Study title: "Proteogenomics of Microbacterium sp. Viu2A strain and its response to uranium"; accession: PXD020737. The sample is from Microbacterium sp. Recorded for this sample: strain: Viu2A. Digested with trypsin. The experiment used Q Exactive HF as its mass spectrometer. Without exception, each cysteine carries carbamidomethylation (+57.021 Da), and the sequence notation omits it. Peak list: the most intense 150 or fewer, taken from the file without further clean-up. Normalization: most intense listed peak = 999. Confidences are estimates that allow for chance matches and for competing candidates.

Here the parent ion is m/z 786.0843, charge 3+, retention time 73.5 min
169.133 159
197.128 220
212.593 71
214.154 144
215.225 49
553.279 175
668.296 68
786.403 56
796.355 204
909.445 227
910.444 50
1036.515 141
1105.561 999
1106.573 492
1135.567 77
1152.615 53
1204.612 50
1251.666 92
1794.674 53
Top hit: QLGNLNREQVVPVIQDTYNR - 90%
Mods: none; Calculated monoisotopic mass: 2355.2295 Da; Precursor error: +0.7 ppm; Share of listed intensity explained: 93%; Cleavages seen: 6 of 19; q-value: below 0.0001; Stretches of unproven order: Q1-V10, P12-V13, T17-R20
Annotation: 1105.56 = y9, 1106.57 = y9 13C, 909.45 = y7, 197.13 = int(VP), 796.36 = y6, 553.28 = y4, 169.13 = int(VP-CO), 214.15 = a2, 1036.52 = b9-NH3, 1251.67 = b11, 1135.57 = b10-NH3, 668.30 = y5, 1152.62 = b10, 910.44 = y7 13C, 1204.61 = y10